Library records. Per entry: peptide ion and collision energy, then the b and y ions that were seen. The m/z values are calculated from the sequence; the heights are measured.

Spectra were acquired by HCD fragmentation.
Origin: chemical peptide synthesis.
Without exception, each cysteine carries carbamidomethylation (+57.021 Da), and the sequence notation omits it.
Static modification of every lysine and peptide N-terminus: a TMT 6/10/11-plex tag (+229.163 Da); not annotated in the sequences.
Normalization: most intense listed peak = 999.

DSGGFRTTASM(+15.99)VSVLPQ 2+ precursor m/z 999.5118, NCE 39
m/z: 147.076; Int: 360 y1
m/z: 244.129; Int: 999 y2
m/z: 345.197; Int: 140 b1
m/z: 357.213; Int: 60 y3
m/z: 432.229; Int: 20 b2
m/z: 489.251; Int: 20 b3
m/z: 526.272; Int: 10 b8^2
m/z: 546.272; Int: 30 b4
m/z: 561.791; Int: 20 b9^2
m/z: 605.307; Int: 100 b10^2
m/z: 678.824; Int: 110 b11^2
m/z: 693.341; Int: 40 b5
m/z: 728.359; Int: 60 b12^2
m/z: 771.875; Int: 180 b13^2
m/z: 789.417; Int: 100 y7
m/z: 821.409; Int: 40 b14^2
m/z: 849.442; Int: 10 b6
m/z: 1209.606; Int: 10 b10

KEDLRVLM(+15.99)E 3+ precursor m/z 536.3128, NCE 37
m/z: 148.060; Int: 110 y1
m/z: 294.218; Int: 60 b1^2
m/z: 295.096; Int: 50 y2
m/z: 358.739; Int: 90 b2^2
m/z: 408.180; Int: 10 y3
m/z: 416.252; Int: 999 b3^2
m/z: 472.794; Int: 130 b4^2
m/z: 550.845; Int: 40 b5^2
m/z: 600.379; Int: 20 b6^2
m/z: 656.921; Int: 30 b7^2
m/z: 776.433; Int: 60 y6
m/z: 831.498; Int: 20 b3

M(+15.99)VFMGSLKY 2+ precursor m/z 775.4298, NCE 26
m/z: 377.206; Int: 320 b1
m/z: 476.274; Int: 300 b2
m/z: 539.339; Int: 220 y2
m/z: 623.342; Int: 240 b3
m/z: 652.423; Int: 160 y3
m/z: 684.893; Int: 999 b8^2
m/z: 739.455; Int: 200 y4
m/z: 754.383; Int: 320 b4
m/z: 796.477; Int: 719 y5
m/z: 811.404; Int: 70 b5
m/z: 898.436; Int: 90 b6
m/z: 927.517; Int: 430 y6
m/z: 1011.520; Int: 170 b7
m/z: 1074.586; Int: 639 y7
m/z: 1173.654; Int: 549 y8

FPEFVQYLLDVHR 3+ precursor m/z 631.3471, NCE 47
m/z: 175.119; Int: 430 y1
m/z: 206.127; Int: 20 y3^2
m/z: 312.178; Int: 120 y2
m/z: 377.239; Int: 749 b1
m/z: 411.246; Int: 500 y3
m/z: 474.291; Int: 60 b2
m/z: 526.273; Int: 200 y4
m/z: 603.334; Int: 999 b3
m/z: 639.357; Int: 200 y5
m/z: 750.402; Int: 549 b4
m/z: 752.441; Int: 150 y6
m/z: 849.471; Int: 130 b5
m/z: 915.505; Int: 90 y7
m/z: 977.529; Int: 60 b6
m/z: 1043.563; Int: 30 y8

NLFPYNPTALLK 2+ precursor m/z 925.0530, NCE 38
m/z: 344.213; Int: 769 b1
m/z: 376.276; Int: 440 y1
m/z: 436.294; Int: 10 y6^2
m/z: 457.297; Int: 999 b2
m/z: 489.360; Int: 270 y2
m/z: 602.444; Int: 230 y3
m/z: 604.366; Int: 909 b3
m/z: 673.481; Int: 140 y4
m/z: 701.418; Int: 30 b4
m/z: 774.529; Int: 50 y5
m/z: 864.482; Int: 100 b5
m/z: 871.581; Int: 450 y6
m/z: 978.525; Int: 190 b6
m/z: 985.624; Int: 100 y7
m/z: 1148.688; Int: 50 y8
m/z: 1176.625; Int: 20 b8
m/z: 1245.740; Int: 310 y9
m/z: 1247.662; Int: 30 b9
m/z: 1360.746; Int: 30 b10
m/z: 1392.809; Int: 50 y10
m/z: 1505.893; Int: 10 y11